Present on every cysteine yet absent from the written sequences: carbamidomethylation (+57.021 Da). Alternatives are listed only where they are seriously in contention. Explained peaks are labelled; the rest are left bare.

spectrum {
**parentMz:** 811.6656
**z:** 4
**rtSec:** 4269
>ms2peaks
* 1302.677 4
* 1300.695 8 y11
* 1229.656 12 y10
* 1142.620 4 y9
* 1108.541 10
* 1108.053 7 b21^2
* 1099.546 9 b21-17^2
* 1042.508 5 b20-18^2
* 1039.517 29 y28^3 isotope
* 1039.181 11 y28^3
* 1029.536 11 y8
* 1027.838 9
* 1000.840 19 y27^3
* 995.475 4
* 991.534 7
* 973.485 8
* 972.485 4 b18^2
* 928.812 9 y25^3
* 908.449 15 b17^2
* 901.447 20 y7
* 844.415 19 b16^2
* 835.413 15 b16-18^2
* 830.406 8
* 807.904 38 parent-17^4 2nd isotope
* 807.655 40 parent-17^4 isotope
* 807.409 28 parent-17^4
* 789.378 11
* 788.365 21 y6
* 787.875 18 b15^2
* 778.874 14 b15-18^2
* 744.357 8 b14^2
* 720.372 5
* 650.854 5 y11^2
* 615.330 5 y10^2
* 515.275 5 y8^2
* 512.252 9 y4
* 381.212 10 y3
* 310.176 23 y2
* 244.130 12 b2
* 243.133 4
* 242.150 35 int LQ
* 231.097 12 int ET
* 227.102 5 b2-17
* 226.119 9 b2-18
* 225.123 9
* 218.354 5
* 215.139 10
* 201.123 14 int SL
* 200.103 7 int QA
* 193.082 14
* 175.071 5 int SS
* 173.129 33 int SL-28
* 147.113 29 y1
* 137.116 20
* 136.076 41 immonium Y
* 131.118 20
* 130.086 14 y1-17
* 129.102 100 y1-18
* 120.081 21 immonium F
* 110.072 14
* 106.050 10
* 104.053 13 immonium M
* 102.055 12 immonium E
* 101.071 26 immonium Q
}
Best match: KDSETGENIRQAASSLQQASLKLFEMAYK, 99%
Modified residues: none; Precursor error: +2.8 ppm; Backbone bonds with an ion: 17 of 28; Protein: Stress-70 protein, mitochondrial (HSPA9, P38646); Residues: 625-653; Protein's organism: Homo sapiens; Order taken from the database: S3-E4, T5-S14, F24-E25

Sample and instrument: This sample is of Homo sapiens origin. Conditions of this sample: strain: MCF-7; material: cell lysate; method: SILAC, Q Exactive; silac pair: MCF-7 vs MCF-7 control. Protease used: trypsin. Ions fragmented via HCD.